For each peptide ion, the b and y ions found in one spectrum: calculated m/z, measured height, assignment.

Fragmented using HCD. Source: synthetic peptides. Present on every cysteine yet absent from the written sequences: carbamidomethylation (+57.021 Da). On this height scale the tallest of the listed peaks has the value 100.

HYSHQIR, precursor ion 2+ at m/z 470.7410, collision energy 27
175.119	13	y(1)
277.164	4	y(4)²⁺
288.203	3	y(2)
301.130	52	b(2)
320.680	2	y(5)²⁺
327.143	1	b(5)²⁺
383.685	1	b(6)²⁺
388.162	4	b(3)
402.212	23	y(6)²⁺
416.262	4	y(3)
553.320	15	y(4)
640.353	100	y(5)
653.279	3	b(5)
766.363	6	b(6)
803.416	68	y(6)

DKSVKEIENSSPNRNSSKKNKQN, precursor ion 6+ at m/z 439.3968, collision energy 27
133.061	3	y(1)
244.129	3	b(2)
316.180	1	y(5)²⁺
331.161	1	b(3)
344.187	1	b(6)²⁺
400.729	5	b(7)²⁺
430.230	4	b(4)
439.904	3	y(11)³⁺
465.251	4	b(8)²⁺
472.255	100	y(12)³⁺
501.266	16	y(13)³⁺
503.257	2	y(4)
522.272	9	b(9)²⁺
530.276	6	y(14)³⁺
565.788	3	b(10)²⁺
568.291	2	y(15)³⁺
631.352	3	y(5)
659.353	2	y(11)²⁺
687.367	1	b(6)

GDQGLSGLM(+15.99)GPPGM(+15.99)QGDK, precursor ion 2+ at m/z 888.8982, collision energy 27
147.113	6	y(1)
173.056	3	b(2)
262.140	4	y(2)
301.114	8	b(3)
319.161	18	y(3)
358.136	20	b(4)
447.220	15	y(4)
471.220	17	b(5)
525.223	3	y(10)²⁺
558.252	15	b(6)
581.765	1	y(11)²⁺
594.255	7	y(5)
610.276	1	y(12)²⁺
615.273	7	b(7)
651.277	10	y(6)
653.792	12	y(13)²⁺
710.334	23	y(14)²⁺
728.357	13	b(8)
738.845	15	y(15)²⁺
748.329	22	y(7)
802.874	11	y(16)²⁺
845.382	64	y(8)
875.393	18	b(9)
902.404	100	y(9)
932.414	11	b(10)
1029.467	4	b(11)
1049.439	56	y(10)
1126.520	2	b(12)
1162.523	14	y(11)
1219.545	55	y(12)
1306.577	70	y(13)
1330.577	4	b(14)
1419.661	5	y(14)
1458.635	6	b(15)
1476.682	9	y(15)
1515.657	1	b(16)
1630.684	2	b(17)

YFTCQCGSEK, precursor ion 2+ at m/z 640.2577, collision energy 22
147.113	6	y(1)
276.155	3	y(2)
311.139	44	b(2)
412.187	13	b(3)
420.209	6	y(4)
485.192	32	y(8)²⁺
558.726	16	y(9)²⁺
580.240	13	y(5)
700.276	4	b(5)
708.298	13	y(6)
868.329	25	y(7)
969.376	100	y(8)
1116.445	10	y(9)

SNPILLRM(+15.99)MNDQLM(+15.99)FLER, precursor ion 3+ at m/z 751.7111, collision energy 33
175.119	100	y(1)
202.082	87	b(2)
299.135	25	b(3)
304.162	19	y(2)
412.219	15	b(4)
412.720	6	y(6)²⁺
417.246	21	y(3)
564.314	47	y(4)
711.349	46	y(5)
715.350	9	b(12)²⁺
808.373	13	y(12)²⁺
824.433	36	y(6)
864.915	29	y(13)²⁺
921.457	74	y(14)²⁺
952.492	27	y(7)
977.999	18	y(15)²⁺
1026.526	37	y(16)²⁺
1072.564	9	b(9)
1186.607	9	b(10)